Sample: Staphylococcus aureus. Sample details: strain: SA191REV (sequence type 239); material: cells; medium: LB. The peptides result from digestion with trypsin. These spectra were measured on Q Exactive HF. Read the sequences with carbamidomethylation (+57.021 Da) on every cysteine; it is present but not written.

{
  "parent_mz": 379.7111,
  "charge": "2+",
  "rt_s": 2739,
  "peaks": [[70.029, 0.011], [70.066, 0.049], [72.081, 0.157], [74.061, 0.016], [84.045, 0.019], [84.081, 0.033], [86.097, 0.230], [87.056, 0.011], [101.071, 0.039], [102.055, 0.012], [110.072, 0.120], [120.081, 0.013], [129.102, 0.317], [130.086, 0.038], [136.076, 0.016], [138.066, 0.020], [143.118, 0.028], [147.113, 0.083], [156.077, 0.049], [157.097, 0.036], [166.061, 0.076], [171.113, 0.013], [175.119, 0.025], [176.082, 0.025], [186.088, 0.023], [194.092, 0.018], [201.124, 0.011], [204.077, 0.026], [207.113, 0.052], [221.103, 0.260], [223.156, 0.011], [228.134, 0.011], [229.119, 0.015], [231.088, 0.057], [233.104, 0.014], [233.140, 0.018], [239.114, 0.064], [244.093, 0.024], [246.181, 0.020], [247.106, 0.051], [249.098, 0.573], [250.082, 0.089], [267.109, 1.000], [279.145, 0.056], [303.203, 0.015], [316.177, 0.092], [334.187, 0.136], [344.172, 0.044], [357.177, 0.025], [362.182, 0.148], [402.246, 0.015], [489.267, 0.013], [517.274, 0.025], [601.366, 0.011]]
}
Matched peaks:
mz,ion
175.119,y1
402.246,y3
517.274,y4
357.177,b4
101.071,a2
86.097,Imm-L/I
87.056,Imm-N
Interpretation: AGIDINR
Confidence: 0.90
Next best: none found
Precursor error: -0.8 ppm
Matched intensity: 9%
Bond coverage: 3 of 6
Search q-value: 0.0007
Protein match: Large ribosomal subunit protein bL20 (rplT, P66107)
Residues: 86-92
Species: Staphylococcus aureus
Measured neutral mass: 757.408 Da
Order not shown by the fragments: A1-I3, I5-N6